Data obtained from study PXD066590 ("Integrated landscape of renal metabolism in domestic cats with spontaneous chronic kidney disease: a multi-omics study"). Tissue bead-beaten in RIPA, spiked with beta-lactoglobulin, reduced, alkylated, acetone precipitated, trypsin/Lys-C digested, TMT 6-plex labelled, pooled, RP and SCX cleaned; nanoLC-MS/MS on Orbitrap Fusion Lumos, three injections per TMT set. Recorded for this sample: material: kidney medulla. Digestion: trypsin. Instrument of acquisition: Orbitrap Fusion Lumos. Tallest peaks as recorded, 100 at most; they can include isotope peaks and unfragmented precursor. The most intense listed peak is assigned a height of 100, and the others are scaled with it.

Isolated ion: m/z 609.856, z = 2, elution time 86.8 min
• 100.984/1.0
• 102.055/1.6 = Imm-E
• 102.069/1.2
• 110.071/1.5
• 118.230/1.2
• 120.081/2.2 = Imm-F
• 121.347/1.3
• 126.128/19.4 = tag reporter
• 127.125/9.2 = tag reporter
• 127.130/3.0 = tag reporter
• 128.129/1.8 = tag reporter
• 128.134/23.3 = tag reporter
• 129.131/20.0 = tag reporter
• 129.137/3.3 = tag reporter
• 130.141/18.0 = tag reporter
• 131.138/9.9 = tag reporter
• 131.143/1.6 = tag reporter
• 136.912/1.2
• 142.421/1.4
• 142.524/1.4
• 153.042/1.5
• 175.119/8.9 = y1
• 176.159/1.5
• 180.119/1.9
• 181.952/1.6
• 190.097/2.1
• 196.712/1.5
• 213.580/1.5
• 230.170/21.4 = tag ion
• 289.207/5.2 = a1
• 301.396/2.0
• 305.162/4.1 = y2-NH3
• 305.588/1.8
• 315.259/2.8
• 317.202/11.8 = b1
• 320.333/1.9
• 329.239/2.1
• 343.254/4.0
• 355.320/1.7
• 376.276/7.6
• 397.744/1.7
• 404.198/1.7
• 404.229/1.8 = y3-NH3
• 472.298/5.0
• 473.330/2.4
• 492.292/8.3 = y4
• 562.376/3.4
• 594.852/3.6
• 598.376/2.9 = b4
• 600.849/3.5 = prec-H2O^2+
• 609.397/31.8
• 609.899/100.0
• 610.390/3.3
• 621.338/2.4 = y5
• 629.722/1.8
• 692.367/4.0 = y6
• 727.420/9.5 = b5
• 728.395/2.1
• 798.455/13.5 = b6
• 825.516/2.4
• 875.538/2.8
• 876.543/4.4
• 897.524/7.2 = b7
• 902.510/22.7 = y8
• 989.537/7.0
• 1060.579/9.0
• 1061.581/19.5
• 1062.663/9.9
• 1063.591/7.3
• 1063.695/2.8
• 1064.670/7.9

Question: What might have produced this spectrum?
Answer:
1. [TMT6plex]-SPIAEAVFR (confidence 99%)

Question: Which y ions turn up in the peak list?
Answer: y1, y4, y5, y6 and y8.

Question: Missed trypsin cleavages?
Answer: It has none.